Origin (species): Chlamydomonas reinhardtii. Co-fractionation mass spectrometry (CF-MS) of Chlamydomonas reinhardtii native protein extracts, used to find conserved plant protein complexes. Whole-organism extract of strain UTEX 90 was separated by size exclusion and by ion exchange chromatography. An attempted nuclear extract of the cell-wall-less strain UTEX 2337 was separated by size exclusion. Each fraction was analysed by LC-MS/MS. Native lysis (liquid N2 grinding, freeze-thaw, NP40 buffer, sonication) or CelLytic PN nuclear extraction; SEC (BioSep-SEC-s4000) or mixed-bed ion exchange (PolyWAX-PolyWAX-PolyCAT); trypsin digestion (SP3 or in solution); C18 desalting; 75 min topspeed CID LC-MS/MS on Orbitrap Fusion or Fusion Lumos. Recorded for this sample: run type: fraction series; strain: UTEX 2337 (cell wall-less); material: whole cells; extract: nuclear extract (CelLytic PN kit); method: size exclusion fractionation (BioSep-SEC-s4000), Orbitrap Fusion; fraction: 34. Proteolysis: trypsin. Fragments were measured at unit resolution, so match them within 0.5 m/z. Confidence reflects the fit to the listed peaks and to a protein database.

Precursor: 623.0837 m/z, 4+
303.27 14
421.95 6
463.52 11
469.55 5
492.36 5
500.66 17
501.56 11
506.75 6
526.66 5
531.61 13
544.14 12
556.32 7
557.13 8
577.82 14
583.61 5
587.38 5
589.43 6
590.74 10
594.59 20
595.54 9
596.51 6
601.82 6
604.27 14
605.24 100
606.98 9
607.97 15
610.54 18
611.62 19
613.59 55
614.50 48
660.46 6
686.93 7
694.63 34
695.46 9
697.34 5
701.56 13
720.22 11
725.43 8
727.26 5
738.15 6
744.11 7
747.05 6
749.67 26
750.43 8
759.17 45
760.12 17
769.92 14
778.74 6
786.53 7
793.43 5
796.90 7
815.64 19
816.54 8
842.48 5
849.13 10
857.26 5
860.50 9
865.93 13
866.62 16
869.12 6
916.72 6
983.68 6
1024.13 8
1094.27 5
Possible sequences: {"DKAQNTTTLEFEKPLLELDKR": "99%"}
Elemental formula: C109H181N29O37
Calculated monoisotopic mass: 2488.3173 Da
Mass error: -4.7 ppm
Backbone bonds with an ion: 11 of 20
Species: Chlamydomonas reinhardtii
Measured neutral mass: 2488.306 Da
Assigned peaks:
  303.27 y2
  463.52 y11+++
  492.36 y8++
  531.61 y4
  544.14 y13+++
  577.82 y14+++
  611.62 y15+++
  660.46 y5
  694.63 y11++
  749.67 y19+++
  759.17 y12++
  815.64 y13++
  842.48 b8-H2O
  860.50 b8
  865.93 y14++
  916.72 y15++
  983.68 y8
  1024.13 y17++
  1094.27 b19++